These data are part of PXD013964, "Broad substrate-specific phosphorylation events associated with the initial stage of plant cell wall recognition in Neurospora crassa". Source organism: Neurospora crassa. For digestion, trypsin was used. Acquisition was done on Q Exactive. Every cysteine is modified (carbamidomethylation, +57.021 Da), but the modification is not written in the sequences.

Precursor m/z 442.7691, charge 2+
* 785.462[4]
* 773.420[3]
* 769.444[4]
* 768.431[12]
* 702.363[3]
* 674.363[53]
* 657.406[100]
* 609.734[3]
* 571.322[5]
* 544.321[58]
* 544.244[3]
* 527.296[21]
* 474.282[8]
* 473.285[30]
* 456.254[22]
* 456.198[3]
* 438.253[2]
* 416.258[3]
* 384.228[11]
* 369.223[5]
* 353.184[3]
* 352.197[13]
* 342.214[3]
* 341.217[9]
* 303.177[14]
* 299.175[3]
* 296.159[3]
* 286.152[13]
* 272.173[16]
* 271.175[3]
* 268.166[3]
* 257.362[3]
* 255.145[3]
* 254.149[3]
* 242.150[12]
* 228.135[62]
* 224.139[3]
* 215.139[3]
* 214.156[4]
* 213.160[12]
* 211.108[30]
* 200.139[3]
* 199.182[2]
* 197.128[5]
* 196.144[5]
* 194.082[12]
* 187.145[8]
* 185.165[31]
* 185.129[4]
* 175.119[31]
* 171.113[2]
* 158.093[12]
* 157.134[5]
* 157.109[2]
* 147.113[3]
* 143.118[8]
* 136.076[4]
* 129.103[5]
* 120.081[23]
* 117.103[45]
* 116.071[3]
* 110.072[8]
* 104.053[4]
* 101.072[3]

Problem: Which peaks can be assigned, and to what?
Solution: y1 at 175.119; y3 at 303.177; y4 at 416.258; y5 at 473.285; y6 at 544.321; y7 at 657.406; y8 at 785.462; b2 at 228.135; b3 at 341.217; y1-H2O at 157.109; y1-NH3 at 158.093; y3-NH3 at 286.152; y5-NH3 at 456.254; y6-NH3 at 527.296; y8-NH3 at 768.431; b2-NH3 at 211.108; a2 at 200.139; int(GL-CO) at 143.118; int(LA-CO) at 157.134; int(GL) at 171.113; int(LA) at 185.129; int(QL-CO) at 214.156; int(QL) at 242.150; imm. Q at 101.072

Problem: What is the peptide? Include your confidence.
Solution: VQLAGLGAR
Estimated probability: 99%

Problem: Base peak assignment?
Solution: m/z 657.406 is due to y7, that is, the last 7 residues (LAGLGAR), charge 1+.